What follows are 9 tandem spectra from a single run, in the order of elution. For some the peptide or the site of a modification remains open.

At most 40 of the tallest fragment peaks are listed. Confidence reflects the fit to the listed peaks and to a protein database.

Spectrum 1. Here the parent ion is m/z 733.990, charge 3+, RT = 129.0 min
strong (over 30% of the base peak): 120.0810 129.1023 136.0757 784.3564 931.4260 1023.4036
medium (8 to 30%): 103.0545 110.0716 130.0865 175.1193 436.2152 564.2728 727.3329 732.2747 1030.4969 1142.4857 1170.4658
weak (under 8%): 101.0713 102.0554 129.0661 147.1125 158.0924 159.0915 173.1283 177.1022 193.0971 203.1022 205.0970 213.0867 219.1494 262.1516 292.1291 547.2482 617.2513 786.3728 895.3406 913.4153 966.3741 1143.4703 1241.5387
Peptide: TERDDDYAGFVFGYQSSSR
ID confidence: firm
Other candidates: nothing close
Fragment matches:
| m/z | ion |
|---|---|
| 101.0713 | immonium Q |
| 102.0554 | immonium E |
| 120.0810 | immonium F |
| 129.0661 | internal AG |
| 136.0757 | immonium Y |
| 158.0924 | y1-NH3 |
| 175.1193 | y1 |
| 177.1022 | internal GF-CO |
| 203.1022 | a2 |
| 205.0970 | internal GF |
| 213.0867 | b2-H2O |
| 262.1516 | y2 |
| 292.1291 | internal YQ |
| 436.2152 | y4 |
| 547.2482 | y5-NH3 |
| 564.2728 | y5 |
| 617.2513 | b5 |
| 727.3329 | y6 |
| 732.2747 | b6 |
| 784.3564 | y7 |
| 895.3406 | b7 |
| 913.4153 | y8-H2O |
| 931.4260 | y8 |
| 966.3741 | b8 |
| 1023.4036 | b9 |
| 1030.4969 | y9 |
| 1170.4658 | b10 |

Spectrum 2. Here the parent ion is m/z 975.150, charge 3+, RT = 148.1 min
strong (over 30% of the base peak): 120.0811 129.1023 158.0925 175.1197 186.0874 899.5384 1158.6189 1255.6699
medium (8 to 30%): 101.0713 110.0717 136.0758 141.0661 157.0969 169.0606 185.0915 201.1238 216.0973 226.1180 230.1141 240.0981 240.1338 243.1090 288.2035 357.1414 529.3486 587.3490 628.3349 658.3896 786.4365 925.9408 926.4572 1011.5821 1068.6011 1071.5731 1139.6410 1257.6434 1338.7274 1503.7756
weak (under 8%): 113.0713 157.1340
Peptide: NAGTNTDGFKEQGVTFPSGDIQEQLIR isolated at M+1
ID confidence: good
Other candidates: nothing close
Fragment matches:
| m/z | ion |
|---|---|
| 101.0713 | immonium Q |
| 120.0811 | immonium F |
| 129.1023 | internal GV-CO |
| 157.0969 | internal GV |
| 158.0925 | a2 |
| 169.0606 | b2-NH3 |
| 175.1197 | y1 |
| 185.0915 | internal PS |
| 186.0874 | b2 |
| 201.1238 | internal VT |
| 216.0973 | internal TN |
| 230.1141 | internal AGT |
| 243.1090 | b3 |
| 288.2035 | y2 |
| 357.1414 | internal PSGD |
| 529.3486 | y4 |
| 628.3349 | y11++ |
| 658.3896 | y5 |
| 786.4365 | y6 |
| 899.5384 | y7 |
| 1071.5731 | y9 |
| 1158.6189 | y10 |
| 1255.6699 | y11 |
| 1503.7756 | y13 |

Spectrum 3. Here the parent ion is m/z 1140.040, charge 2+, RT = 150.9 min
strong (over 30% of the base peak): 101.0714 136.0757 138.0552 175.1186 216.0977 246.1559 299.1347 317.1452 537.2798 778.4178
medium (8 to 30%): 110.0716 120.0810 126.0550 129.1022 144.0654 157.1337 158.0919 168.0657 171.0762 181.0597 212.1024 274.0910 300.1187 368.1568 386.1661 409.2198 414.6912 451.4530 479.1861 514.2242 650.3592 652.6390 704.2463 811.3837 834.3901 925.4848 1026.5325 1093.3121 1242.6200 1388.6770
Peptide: SQTSQYGGDLTNTFGAIQYAR isolated at M+1
ID confidence: fair
Other candidates: SQTSQYGGDLTN[Deamidated]TFGAIQYAR - speculative
Fragment matches (first sequence):
| m/z | ion |
|---|---|
| 101.0714 | immonium Q |
| 120.0810 | immonium F |
| 136.0757 | immonium Y |
| 158.0919 | y1-NH3 |
| 175.1186 | y1 |
| 216.0977 | b2 |
| 246.1559 | y2 |
| 299.1347 | b3-H2O |
| 300.1187 | b3-NH3 |
| 317.1452 | b3 |
| 386.1661 | b4-H2O |
| 409.2198 | y3 |
| 514.2242 | b5-H2O |
| 537.2798 | y4 |
| 650.3592 | y5 |
| 778.4178 | y7 |
| 925.4848 | y8 |
| 1026.5325 | y9 |

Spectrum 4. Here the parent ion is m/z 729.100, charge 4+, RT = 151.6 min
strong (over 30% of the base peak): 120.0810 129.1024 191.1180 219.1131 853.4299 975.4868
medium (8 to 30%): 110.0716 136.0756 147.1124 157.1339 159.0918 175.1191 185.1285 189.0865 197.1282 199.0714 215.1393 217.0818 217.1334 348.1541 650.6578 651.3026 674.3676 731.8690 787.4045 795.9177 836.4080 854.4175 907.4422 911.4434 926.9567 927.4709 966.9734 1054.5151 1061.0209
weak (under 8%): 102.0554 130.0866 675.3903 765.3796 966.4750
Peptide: AFELDTDGNPFDQDIYGREELRSPK isolated at M+1
ID confidence: good
Other candidates: nothing close
Fragment matches:
| m/z | ion |
|---|---|
| 102.0554 | immonium E |
| 120.0810 | immonium F |
| 129.1024 | y1-H2O |
| 130.0866 | y1-NH3 |
| 136.0756 | immonium Y |
| 147.1124 | y1 |
| 189.0865 | internal DT-CO |
| 191.1180 | a2 |
| 199.0714 | internal DT-H2O |
| 217.0818 | internal DT |
| 219.1131 | b2 |
| 348.1541 | b3 |
| 650.6578 | y16+++ |
| 674.3676 | y11++ |
| 787.4045 | y13-NH3++ |
| 795.9177 | y13++ |
| 853.4299 | y14++ |
| 926.9567 | y15++ |
| 966.4750 | y16-H2O++ |
| 966.9734 | y16-NH3++ |
| 975.4868 | y16++ |
| 1061.0209 | y18++ |

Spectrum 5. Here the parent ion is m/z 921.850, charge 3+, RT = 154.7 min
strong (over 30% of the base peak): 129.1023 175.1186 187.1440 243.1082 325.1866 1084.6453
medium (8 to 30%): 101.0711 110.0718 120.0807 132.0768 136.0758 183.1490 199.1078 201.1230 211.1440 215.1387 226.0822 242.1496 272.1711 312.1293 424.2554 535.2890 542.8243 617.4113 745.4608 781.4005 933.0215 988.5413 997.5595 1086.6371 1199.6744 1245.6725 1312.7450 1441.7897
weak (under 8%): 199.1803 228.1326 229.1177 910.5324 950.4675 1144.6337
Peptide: TINQSLLQ[Deamidated]PLNVEIDPEIQKVKSR
ID confidence: speculative
Other candidates: TINQSLLQPLNVEIDPEIQKVKSR isolated at M+1 - speculative; TINQ[Deamidated]SLLQPLNVEIDPEIQKVKSR - speculative; TIN[Deamidated]QSLLQPLNVEIDPEIQKVKSR - speculative
Fragment matches (first sequence):
| m/z | ion |
|---|---|
| 101.0711 | immonium Q |
| 175.1186 | y1 |
| 183.1490 | internal PL-CO |
| 187.1440 | a2 |
| 201.1230 | internal SL |
| 211.1440 | internal PL |
| 215.1387 | b2 |
| 228.1326 | internal IN |
| 229.1177 | internal VE |
| 242.1496 | internal IQ |
| 243.1082 | internal NQ |
| 325.1866 | internal PLN |
| 424.2554 | internal PLNV |
| 542.8243 | y9++ |
| 617.4113 | y5 |
| 745.4608 | y6 |
| 933.0215 | y16++ |
| 988.5413 | y17-H2O++ |
| 997.5595 | y17++ |
| 1084.6453 | y9 |
| 1199.6744 | y10 |
| 1312.7450 | y11 |
| 1441.7897 | y12 |

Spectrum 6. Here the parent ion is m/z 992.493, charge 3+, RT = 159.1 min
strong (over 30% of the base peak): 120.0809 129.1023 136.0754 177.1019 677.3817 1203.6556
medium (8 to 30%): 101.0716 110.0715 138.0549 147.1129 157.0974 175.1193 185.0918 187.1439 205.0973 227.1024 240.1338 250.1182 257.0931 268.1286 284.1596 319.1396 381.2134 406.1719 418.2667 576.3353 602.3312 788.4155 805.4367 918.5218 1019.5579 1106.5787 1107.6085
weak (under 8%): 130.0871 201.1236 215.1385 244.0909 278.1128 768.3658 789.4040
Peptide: GFNYQNEDEKVTLSFPSTLQTGTGTLK
ID confidence: good
Other candidates: nothing close
Fragment matches:
| m/z | ion |
|---|---|
| 101.0716 | immonium Q |
| 120.0809 | immonium F |
| 129.1023 | y1-H2O |
| 130.0871 | y1-NH3 |
| 136.0754 | immonium Y |
| 147.1129 | y1 |
| 157.0974 | internal PS-CO |
| 177.1019 | a2 |
| 185.0918 | internal PS |
| 187.1439 | internal TL-CO |
| 201.1236 | y4-NH3++ |
| 205.0973 | b2 |
| 215.1385 | internal TL |
| 244.0909 | internal NE |
| 250.1182 | internal NY-CO |
| 278.1128 | internal NY |
| 319.1396 | b3 |
| 406.1719 | internal NYQ |
| 418.2667 | y4 |
| 576.3353 | y6 |
| 602.3312 | y12++ |
| 677.3817 | y7 |
| 788.4155 | y8-NH3 |
| 805.4367 | y8 |
| 918.5218 | y9 |
| 1019.5579 | y10 |
| 1203.6556 | y12 |

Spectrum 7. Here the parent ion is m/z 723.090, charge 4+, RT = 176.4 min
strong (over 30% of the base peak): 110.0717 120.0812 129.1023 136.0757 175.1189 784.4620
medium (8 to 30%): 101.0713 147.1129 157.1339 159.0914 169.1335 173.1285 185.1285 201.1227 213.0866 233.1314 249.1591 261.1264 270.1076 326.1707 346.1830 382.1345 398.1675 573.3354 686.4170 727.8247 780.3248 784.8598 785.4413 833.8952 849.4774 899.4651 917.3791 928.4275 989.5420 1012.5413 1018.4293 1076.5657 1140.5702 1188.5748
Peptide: QSNSLNYGGIGMVIGHEITHGFDDNGR isolated at M+1
ID confidence: fair
Other candidates: QSN[Deamidated]SLNYGGIGMVIGHEITHGFDDNGR - speculative
Fragment matches (first sequence):
| m/z | ion |
|---|---|
| 101.0713 | a1 |
| 110.0717 | immonium H |
| 120.0812 | immonium F |
| 136.0757 | immonium Y |
| 175.1189 | y1 |
| 346.1830 | y3 |
| 727.8247 | y13++ |
| 780.3248 | y7 |
| 833.8952 | y15++ |
| 917.3791 | y8 |
| 1018.4293 | y9 |

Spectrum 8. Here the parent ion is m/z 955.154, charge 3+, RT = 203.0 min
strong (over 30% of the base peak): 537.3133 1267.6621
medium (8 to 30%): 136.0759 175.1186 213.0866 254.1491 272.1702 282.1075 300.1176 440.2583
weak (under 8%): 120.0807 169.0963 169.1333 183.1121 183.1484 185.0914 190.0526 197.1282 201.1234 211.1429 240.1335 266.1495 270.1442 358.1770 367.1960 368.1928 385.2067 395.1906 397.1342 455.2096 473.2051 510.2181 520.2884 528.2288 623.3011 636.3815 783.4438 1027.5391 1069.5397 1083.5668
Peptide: LSAAPVPTAPAAGAPLM[Oxidation]DFGNDFVPPAPR
ID confidence: good
Other candidates: nothing close
Fragment matches:
| m/z | ion |
|---|---|
| 120.0807 | immonium F |
| 169.0963 | internal AP |
| 169.1333 | internal PV-CO |
| 175.1186 | y1 |
| 183.1121 | b2-H2O |
| 183.1484 | internal PL-CO |
| 197.1282 | internal PV |
| 201.1234 | b2 |
| 211.1429 | internal PL |
| 240.1335 | internal AAP |
| 254.1491 | b3-H2O |
| 266.1495 | internal PPA |
| 270.1442 | internal PTA |
| 272.1702 | y2 |
| 358.1770 | internal PLM[Oxidation] |
| 367.1960 | internal PTAP |
| 368.1928 | internal PAAGA |
| 440.2583 | b5 |
| 473.2051 | internal PLM[Oxidation]D |
| 520.2884 | y5-NH3 |
| 537.3133 | y5 |
| 636.3815 | b7 |
| 783.4438 | y7 |
| 1069.5397 | y10 |

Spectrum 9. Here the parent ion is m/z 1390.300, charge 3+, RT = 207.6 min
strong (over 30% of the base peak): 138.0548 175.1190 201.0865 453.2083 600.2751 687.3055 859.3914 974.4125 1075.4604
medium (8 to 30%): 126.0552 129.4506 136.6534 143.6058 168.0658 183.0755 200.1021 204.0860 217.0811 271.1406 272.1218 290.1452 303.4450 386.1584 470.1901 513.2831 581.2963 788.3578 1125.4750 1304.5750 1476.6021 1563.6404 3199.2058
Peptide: ELQTHPELDTDGDGALSEAEAQALLSGDTQTDATSFYDR isolated at M+1
ID confidence: good
Other candidates: nothing close
Fragment matches:
| m/z | ion |
|---|---|
| 175.1190 | y1 |
| 183.0755 | internal EA-H2O |
| 200.1021 | internal AQ |
| 201.0865 | internal EA |
| 217.0811 | internal DT |
| 271.1406 | internal AQA |
| 272.1218 | internal AEA |
| 290.1452 | y2 |
| 453.2083 | y3 |
| 600.2751 | y4 |
| 687.3055 | y5 |
| 788.3578 | y6 |
| 859.3914 | y7 |
| 974.4125 | y8 |
| 1075.4604 | y9 |
| 1304.5750 | y11 |
| 1476.6021 | y13 |
| 1563.6404 | y14 |

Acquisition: The sample material stems from Homo sapiens. Proteome study of primary human endothelial cells and fibroblasts activated with interleukin 1-beta, fractionated into secreted, cytoplasmic and nuclear proteins to define cell type-specific inflammatory signatures. This dataset holds the cytoplasmic fraction of stimulated dermal fibroblasts only. The sample: material: primary fibroblasts; treatment: interleukin 1-beta; extract: cytoplasmic fraction; method: Q Exactive, data-dependent, label-free. Spectra were acquired by HCD fragmentation.